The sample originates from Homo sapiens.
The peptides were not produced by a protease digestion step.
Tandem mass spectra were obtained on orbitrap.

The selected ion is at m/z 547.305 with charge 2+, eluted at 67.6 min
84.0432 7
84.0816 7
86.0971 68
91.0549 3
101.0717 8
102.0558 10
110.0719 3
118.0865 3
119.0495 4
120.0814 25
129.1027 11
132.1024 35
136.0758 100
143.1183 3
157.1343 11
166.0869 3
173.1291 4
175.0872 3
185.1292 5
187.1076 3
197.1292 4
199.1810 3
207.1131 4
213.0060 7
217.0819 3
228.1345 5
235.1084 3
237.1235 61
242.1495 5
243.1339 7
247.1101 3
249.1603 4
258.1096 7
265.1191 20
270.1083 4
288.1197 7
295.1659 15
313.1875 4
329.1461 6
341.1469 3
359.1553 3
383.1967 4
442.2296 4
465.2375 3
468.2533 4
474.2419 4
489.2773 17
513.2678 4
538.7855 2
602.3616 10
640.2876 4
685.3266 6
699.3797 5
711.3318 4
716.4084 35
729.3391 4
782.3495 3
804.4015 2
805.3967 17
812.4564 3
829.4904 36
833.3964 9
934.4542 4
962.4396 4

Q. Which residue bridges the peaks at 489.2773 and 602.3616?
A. The gap comes to 113.0843. The residue that fits is leucine or isoleucine (L/I), residue mass 113.0841.

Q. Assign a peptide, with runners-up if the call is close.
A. TYLNISRNL (0.99)

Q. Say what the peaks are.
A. 86.0971 [immonium L/I]; 132.1024 [y1]; 136.0758 [immonium Y]; 228.1345 [y2-H2O]; 237.1235 [a2]; 247.1101 [b2-H2O]; 265.1191 [b2]; 474.2419 [b4-H2O]; 489.2773 [y4]; 538.7855 [p-NH3++]; 602.3616 [y5]; 699.3797 [y6-NH3]; 716.4084 [y6]; 812.4564 [y7-NH3]; 829.4904 [y7]

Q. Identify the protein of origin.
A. Leucine-rich repeat and calponin homology domain-containing protein 2 (LRCH2, Q5VUJ6), residues 160 to 168.

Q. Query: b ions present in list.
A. b2.